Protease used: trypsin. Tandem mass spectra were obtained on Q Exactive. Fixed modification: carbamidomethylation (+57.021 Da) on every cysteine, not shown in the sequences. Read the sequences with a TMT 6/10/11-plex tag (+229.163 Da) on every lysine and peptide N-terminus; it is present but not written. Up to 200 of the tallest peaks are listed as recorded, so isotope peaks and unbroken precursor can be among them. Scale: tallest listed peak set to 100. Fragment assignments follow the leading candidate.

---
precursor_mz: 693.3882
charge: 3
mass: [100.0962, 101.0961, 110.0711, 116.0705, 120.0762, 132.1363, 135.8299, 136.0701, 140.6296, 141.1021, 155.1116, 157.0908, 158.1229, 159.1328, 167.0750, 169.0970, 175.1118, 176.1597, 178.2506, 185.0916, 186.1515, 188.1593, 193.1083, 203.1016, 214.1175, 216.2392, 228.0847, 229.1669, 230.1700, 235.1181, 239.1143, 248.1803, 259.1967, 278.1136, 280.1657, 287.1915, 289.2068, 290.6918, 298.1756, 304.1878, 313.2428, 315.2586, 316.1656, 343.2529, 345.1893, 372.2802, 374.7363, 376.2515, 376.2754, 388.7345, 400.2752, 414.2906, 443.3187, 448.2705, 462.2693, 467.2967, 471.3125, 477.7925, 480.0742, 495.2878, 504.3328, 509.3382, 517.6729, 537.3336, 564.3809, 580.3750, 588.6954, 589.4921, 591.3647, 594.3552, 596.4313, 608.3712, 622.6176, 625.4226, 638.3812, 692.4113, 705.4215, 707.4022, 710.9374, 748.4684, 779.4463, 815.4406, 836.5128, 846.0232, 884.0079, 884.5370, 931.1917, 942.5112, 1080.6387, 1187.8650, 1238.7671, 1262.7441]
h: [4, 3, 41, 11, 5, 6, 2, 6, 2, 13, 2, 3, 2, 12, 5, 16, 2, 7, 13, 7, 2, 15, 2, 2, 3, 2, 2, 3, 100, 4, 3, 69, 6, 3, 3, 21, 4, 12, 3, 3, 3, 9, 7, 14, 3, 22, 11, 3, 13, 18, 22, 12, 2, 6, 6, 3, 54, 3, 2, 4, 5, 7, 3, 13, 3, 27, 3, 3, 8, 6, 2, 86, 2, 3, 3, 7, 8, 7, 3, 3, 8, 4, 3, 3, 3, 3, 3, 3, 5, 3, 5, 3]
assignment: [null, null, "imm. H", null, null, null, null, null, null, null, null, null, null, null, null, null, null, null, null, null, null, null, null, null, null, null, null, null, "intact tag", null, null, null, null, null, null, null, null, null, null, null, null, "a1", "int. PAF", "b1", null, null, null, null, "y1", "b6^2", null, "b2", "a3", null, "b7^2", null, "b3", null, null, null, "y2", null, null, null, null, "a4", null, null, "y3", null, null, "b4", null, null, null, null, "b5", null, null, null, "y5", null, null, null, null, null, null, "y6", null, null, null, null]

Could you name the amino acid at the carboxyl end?
Lysine (K).

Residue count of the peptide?
Residues: 15.

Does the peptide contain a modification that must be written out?
Modifications to report: none.

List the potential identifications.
{"IAGHPAFVNYSTSQK": "99%"}